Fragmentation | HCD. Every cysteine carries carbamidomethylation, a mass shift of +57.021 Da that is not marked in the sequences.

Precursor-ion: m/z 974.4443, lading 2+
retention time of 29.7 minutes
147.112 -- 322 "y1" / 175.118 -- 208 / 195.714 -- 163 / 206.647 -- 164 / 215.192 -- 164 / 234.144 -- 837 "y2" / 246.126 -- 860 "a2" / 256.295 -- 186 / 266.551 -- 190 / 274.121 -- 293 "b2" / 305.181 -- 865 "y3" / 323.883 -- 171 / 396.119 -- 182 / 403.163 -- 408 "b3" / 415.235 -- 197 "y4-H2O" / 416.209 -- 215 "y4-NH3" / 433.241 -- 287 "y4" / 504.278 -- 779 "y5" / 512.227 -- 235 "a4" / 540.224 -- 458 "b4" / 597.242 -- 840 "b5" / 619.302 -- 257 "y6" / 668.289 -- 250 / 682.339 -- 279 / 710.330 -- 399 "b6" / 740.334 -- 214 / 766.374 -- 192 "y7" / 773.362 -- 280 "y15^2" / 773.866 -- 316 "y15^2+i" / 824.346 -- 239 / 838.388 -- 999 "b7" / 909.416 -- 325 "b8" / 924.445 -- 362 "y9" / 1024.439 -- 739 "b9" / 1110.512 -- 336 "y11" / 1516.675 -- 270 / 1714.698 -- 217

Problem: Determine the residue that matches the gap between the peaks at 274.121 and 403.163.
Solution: A difference of 129.042 is observed; it matches glutamate (E), residue mass 129.043.

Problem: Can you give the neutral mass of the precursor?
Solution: 1946.874 Da, found by subtracting 1.00728 from the m/z and multiplying the difference by 2.

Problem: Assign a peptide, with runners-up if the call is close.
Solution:
* CLEHGIQADGTFDAQASK, probability 99%

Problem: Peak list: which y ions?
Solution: y1, y2, y3, y4, y5, y6, y7, y9, y11 and y15.

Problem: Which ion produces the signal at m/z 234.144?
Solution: You are looking at y2 at m/z 234.144, which corresponds to the last 2 residues (SK), charge 1+.